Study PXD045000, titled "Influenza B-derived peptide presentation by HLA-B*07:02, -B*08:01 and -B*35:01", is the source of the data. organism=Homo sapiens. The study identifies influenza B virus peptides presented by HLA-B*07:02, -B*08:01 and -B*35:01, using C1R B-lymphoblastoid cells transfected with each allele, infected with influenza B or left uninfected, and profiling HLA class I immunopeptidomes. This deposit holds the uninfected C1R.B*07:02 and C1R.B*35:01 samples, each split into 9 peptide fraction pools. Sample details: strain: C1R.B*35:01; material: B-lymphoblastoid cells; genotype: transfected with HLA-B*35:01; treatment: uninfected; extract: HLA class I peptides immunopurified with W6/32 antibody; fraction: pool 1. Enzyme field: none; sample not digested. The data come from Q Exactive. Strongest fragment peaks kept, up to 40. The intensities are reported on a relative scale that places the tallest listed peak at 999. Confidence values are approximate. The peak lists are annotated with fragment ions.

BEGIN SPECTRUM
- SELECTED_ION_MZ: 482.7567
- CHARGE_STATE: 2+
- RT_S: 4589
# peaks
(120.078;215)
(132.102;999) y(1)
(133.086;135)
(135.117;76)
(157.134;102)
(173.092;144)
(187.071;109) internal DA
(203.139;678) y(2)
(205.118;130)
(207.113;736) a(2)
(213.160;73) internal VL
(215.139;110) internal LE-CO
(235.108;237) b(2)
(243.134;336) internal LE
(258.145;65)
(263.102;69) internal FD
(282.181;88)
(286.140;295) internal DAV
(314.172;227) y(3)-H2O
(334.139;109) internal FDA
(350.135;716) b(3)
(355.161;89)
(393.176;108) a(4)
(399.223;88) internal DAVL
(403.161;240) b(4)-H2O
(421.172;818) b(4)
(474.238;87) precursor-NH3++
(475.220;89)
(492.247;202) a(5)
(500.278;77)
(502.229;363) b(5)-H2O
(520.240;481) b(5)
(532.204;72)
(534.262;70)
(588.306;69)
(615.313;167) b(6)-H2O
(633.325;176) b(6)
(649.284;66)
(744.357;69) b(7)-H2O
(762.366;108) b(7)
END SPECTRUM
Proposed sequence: SFDAVLEAL - near certain
PTMs: none | Chemical formula: C44H69N9O15 | Calculated monoisotopic mass: 963.4913 Da | Error: +7.8 ppm | Share of listed intensity explained: 84% | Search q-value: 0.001 | Taxon: Homo sapiens | Precursor neutral mass: 963.499 Da